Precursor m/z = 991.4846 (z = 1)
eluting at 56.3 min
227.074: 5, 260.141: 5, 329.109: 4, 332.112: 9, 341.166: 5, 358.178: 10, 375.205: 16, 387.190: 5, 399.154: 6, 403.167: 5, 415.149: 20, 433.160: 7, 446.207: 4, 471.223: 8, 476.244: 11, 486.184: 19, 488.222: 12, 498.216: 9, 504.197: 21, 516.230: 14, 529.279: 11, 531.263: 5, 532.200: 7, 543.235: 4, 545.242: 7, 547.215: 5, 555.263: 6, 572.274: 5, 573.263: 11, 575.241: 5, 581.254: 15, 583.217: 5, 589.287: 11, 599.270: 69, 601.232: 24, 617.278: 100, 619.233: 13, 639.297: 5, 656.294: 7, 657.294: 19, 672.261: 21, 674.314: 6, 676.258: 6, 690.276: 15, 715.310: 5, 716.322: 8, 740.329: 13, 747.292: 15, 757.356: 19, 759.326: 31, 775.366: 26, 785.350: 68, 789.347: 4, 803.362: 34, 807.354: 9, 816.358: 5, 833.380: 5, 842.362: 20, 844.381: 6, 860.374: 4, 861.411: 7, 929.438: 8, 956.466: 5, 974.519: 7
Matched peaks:
b6	617.278
b6-H2O	599.270
b7-H2O	785.350
b7	803.362
a7	775.366
b8-H2O	842.362
y3	375.205
b5	516.230
y4	476.244
a6	589.287
SDE internal	332.112
b5-H2O	498.216
y7	807.354
DETW internal	532.200
SDET internal	433.160
b4	387.190
y7-H2O	789.347
b8	860.374
Call: ALSDETWGL
Confidence: confident
PTMs: none
Calculated mass: 990.4658 Da
Cleavages seen: 6 of 8
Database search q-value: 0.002
Protein's organism: Homo sapiens
Order not fixed by the main ion series: A1-L2, S3-D4

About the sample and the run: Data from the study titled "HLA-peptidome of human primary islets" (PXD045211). Sampled organism(s): Homo sapiens. Sample conditions: material: pancreatic islets; clinical group: non-diabetic donor; treatment: none (untreated); extract: HLA class I-bound peptides (W6/32 immunoprecipitation). The peptides were not produced by a protease digestion step. Instrument used: timsTOF SCP.